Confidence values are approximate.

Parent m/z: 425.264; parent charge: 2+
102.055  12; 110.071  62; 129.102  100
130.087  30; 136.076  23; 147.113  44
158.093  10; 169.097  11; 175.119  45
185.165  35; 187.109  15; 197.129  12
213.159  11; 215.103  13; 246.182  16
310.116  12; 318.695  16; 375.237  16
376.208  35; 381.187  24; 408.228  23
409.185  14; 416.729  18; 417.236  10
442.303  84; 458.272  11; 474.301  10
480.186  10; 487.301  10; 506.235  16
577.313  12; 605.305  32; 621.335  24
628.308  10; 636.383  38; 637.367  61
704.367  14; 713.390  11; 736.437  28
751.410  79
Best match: IVTKGFGK
Certainty: 99%
Could also be: none in contention
PTMs: none | Molecular formula: C40H68N10O10 | Bond coverage: 4 of 7 | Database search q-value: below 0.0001
What each peak is:
102.055  12 n/a; 110.071  62 n/a; 129.102  100 y1-H2O
130.087  30 y1-NH3; 136.076  23 n/a; 147.113  44 y1
158.093  10 n/a; 169.097  11 n/a; 175.119  45 n/a
185.165  35 a2; 187.109  15 y2-NH3; 197.129  12 n/a
213.159  11 b2; 215.103  13 n/a; 246.182  16 n/a
310.116  12 n/a; 318.695  16 n/a; 375.237  16 n/a
376.208  35 n/a; 381.187  24 n/a; 408.228  23 y4
409.185  14 n/a; 416.729  18 n/a; 417.236  10 n/a
442.303  84 b4; 458.272  11 n/a; 474.301  10 n/a
480.186  10 n/a; 487.301  10 n/a; 506.235  16 n/a
577.313  12 n/a; 605.305  32 n/a; 621.335  24 n/a
628.308  10 n/a; 636.383  38 n/a; 637.367  61 y6
704.367  14 n/a; 713.390  11 n/a; 736.437  28 y7
751.410  79 n/a

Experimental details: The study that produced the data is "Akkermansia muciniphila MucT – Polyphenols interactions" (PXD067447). The sample comes from Akkermansia muciniphila ATCC BAA-835. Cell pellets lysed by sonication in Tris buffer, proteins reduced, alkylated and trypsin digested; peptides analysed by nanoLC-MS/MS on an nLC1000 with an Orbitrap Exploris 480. Experimental condition: strain: MucT (ATCC BAA-835); material: cells; medium: basal medium; treatment: vehicle control; time: 21 h. enzyme=trypsin. Mass spectrometer Orbitrap Exploris 480, fragmentation HCD.